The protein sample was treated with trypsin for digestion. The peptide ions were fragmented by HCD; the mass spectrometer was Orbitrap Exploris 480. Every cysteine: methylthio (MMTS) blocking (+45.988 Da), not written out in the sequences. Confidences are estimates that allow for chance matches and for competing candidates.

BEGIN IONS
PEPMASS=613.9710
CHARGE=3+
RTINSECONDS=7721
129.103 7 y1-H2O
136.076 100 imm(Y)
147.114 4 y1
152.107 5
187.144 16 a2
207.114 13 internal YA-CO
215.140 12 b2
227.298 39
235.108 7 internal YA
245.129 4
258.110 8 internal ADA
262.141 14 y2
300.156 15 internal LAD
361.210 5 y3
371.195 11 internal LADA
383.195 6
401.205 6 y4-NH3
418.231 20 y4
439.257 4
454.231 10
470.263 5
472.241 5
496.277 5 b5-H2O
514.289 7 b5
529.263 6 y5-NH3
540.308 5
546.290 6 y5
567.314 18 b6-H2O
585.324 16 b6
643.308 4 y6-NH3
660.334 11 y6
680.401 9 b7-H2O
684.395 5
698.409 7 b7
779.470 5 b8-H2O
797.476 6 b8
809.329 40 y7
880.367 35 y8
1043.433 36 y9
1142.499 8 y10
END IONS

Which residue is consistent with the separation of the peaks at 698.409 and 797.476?
The gap equals 99.067 and corresponds to valine (V), which has a residue mass of 99.068.

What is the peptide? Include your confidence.
LTLADALVYACNQGVDK - almost certain, 99%

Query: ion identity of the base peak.
m/z: 136.076 | Ion: imm(Y) | Description: the immonium ion of tyrosine

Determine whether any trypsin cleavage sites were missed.
Zero.